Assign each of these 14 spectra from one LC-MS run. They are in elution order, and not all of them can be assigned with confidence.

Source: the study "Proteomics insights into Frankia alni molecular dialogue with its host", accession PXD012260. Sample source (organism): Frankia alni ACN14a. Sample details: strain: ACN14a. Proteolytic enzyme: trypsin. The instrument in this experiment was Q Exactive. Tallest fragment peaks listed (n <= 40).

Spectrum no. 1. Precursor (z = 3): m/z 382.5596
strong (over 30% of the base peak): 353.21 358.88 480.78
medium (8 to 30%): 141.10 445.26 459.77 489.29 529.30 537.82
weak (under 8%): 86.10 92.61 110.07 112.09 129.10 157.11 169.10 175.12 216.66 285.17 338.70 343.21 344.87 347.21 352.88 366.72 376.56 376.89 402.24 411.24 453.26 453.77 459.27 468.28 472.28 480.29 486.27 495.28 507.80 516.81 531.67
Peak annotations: no ion series assigned
Possible peptides: unknown

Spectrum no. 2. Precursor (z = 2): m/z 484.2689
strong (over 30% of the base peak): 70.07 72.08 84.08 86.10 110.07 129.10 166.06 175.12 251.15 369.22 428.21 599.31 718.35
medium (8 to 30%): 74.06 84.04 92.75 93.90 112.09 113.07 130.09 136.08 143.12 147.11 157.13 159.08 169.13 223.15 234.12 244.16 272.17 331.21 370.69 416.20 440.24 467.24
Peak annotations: 175.12 y1 +R, 272.17 y2 +P, 369.22 y3 +P, 599.31 b5, 440.24 y7-NH3²⁺, 70.07 immonium P, 84.04 immonium E-H2O, 86.10 immonium L/I, 112.09 immonium R-NH3
Possible peptides:
1. ARELEPPR: 40%

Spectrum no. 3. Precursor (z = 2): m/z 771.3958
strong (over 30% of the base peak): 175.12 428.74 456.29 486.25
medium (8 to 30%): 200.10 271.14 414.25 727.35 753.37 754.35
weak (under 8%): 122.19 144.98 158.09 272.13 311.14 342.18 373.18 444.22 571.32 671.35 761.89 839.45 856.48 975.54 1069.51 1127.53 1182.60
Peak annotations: no ion series assigned
Possible peptides: no reliable match

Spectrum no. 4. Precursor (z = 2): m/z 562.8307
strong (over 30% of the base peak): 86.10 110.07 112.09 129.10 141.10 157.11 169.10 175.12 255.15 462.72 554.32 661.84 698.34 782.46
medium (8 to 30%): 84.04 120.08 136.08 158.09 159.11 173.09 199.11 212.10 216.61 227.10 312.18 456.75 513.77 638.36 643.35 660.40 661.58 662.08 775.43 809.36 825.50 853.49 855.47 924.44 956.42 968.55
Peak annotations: 175.12 y1 +R, 855.47 y9, 968.55 y10 +I, 643.35 b7, 853.49 b9 +PL, 157.11 y1-H2O, 158.09 y1-NH3, 255.15 y2-NH3, 825.50 a9, 554.32 parent-NH3²⁺, 86.10 immonium L/I, 112.09 immonium R-NH3
Possible peptides:
1. RITSGGAPLPR: 95%

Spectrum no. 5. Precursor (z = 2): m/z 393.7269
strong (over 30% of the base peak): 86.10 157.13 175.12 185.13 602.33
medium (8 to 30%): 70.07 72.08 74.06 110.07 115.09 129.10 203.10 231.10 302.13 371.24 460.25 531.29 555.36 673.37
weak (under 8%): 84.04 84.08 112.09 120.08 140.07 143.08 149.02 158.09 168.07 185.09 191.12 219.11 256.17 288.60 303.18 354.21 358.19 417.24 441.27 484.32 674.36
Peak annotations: 175.12 y1 +R, 460.25 y4 +GLD, 531.29 y5 +A, 602.33 y6 +A, 673.37 y7 +A, 185.13 b2 +LA, 256.17 b3 +A, 158.09 y1-NH3, 157.13 a2, 115.09 AA-CO internal, 143.08 AA internal, 86.10 immonium L/I, 112.09 immonium R-NH3
Possible peptides:
1. LAAAGLDR: 85%

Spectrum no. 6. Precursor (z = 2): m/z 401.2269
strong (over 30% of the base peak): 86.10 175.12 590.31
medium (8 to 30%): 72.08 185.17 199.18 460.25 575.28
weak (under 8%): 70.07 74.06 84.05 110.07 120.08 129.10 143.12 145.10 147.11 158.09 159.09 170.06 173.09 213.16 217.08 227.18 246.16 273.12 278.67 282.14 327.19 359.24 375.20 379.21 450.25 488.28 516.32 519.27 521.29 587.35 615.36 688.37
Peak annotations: 175.12 y1 +R, 460.25 y4 +AVD, 575.28 y5 +D, 688.37 y6 +L, 227.18 b2 +IL, 158.09 y1-NH3, 273.12 y2-NH3, 199.18 a2, 72.08 immonium V, 86.10 immonium L/I
Possible peptides:
1. ILDAVDR: 75%

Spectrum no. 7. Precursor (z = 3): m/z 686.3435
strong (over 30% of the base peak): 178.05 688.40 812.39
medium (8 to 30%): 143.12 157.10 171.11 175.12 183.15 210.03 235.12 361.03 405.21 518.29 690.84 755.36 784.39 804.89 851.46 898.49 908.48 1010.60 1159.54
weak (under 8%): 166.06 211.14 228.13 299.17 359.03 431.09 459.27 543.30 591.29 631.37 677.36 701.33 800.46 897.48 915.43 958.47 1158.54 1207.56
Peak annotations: no ion series assigned
Possible peptides: unassigned
Part of the spectrum fits: VGAAVVHDADSQGYGILTER (3+, m/z 686.68): 157.10 b2, 175.12 y1, 228.13 b3, 299.17 b4, 405.21 y3, 518.29 y4, 631.37 y5, 688.40 y6, 851.46 y7, 908.48 y8, 1207.56 b13

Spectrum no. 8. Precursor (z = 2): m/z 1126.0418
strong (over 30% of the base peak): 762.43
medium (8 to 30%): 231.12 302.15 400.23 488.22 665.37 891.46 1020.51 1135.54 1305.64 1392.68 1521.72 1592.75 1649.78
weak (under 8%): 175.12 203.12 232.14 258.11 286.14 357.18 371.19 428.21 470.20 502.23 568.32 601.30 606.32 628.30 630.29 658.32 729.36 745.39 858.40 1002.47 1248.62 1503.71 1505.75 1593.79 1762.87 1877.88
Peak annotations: no ion series assigned
Possible peptides: none found

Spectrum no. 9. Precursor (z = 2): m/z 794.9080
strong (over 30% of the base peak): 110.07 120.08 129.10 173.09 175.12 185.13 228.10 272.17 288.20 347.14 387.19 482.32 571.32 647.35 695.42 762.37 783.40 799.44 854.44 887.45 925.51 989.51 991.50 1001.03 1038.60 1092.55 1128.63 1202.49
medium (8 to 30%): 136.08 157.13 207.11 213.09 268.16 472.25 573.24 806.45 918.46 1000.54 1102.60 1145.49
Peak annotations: no ion series assigned
Possible peptides: no peptide assigned

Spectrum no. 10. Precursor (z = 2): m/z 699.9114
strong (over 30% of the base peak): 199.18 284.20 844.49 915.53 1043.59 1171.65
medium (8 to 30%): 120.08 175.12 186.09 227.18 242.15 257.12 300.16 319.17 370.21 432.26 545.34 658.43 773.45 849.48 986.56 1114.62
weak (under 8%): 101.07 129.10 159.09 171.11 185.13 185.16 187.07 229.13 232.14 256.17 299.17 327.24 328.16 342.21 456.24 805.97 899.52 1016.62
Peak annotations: no ion series assigned
Possible peptides: none found

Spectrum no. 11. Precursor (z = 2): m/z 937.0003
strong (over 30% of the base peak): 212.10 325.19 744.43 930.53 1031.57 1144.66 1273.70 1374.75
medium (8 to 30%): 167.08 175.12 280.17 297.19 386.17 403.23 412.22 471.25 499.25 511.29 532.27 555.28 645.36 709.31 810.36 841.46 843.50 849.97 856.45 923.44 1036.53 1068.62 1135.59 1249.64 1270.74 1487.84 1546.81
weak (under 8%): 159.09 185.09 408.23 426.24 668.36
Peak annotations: no ion series assigned
Possible peptides: no reliable match

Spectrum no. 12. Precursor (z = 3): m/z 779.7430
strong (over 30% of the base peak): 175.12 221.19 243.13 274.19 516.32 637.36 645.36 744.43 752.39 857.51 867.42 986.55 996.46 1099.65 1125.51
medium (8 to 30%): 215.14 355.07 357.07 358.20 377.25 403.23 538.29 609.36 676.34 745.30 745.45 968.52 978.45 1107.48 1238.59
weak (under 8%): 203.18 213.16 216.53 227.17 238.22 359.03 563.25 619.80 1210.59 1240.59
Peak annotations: no ion series assigned
Possible peptides: not identified

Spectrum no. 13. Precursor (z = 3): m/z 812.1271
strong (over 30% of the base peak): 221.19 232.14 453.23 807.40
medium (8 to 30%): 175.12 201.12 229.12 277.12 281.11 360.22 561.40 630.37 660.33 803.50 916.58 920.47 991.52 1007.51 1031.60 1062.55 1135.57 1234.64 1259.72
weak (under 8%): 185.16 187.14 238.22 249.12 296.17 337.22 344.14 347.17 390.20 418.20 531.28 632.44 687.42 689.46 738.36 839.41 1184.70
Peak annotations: no ion series assigned
Possible peptides: no peptide assigned

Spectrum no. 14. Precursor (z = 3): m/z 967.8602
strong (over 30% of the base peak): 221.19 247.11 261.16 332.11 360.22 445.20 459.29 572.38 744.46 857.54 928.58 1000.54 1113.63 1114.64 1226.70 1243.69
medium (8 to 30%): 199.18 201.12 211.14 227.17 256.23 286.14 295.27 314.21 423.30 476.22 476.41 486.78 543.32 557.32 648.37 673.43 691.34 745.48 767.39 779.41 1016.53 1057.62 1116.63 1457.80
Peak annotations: no ion series assigned
Possible peptides: unassigned
Part of the spectrum fits: VM[+15.9949]QTSKPLVIISEDVEGEALATLVVNK (3+, m/z 967.19): 247.11 b2, 261.16 y2, 360.22 y3, 459.29 y4, 476.22 b4, 572.38 y5, 673.43 y6, 691.34 b6, 744.46 y7, 857.54 y8, 928.58 y9, 1113.63 b10, 1243.69 y12